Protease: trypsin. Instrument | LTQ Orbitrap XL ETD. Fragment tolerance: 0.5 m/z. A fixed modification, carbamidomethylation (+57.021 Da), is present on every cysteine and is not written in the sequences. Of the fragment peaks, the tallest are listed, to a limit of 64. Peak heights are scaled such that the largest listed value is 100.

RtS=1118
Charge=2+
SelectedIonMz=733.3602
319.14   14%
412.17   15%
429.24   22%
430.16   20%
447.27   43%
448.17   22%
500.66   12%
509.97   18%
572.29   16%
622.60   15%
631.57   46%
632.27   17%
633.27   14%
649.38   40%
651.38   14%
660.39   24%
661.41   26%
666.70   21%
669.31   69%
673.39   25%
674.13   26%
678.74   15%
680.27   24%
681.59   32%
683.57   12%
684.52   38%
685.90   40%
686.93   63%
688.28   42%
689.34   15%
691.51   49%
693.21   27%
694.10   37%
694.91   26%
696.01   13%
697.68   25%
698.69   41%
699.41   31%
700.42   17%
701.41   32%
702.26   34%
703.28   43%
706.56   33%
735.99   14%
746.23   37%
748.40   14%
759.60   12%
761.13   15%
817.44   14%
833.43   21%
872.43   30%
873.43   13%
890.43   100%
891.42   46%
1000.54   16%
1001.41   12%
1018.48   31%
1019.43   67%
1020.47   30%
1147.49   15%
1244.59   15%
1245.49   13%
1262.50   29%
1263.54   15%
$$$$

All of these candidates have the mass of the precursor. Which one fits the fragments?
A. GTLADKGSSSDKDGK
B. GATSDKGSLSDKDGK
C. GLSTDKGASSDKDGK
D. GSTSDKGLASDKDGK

GSTSDKGLASDKDGK, option D. b and y ions with a match: 12 for A, 11 for B, 11 for C and 17 for D.

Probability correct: 0.99
Annotated peaks:
mz,ion
319.14,y3
447.27,y4
649.38,y6
833.43,y8
890.43,y9
1018.48,y10
509.97,y10^2
661.41,y13^2
448.17,b5
746.23,b8
817.44,b9
1019.43,b11
1147.49,b12
1262.50,b13
660.39,b14^2
429.24,y4-18
632.27,y6-17
1000.54,y10-18
1244.59,b13-18
891.42,y9 isotope
1020.47,b11 isotope
1263.54,b13 isotope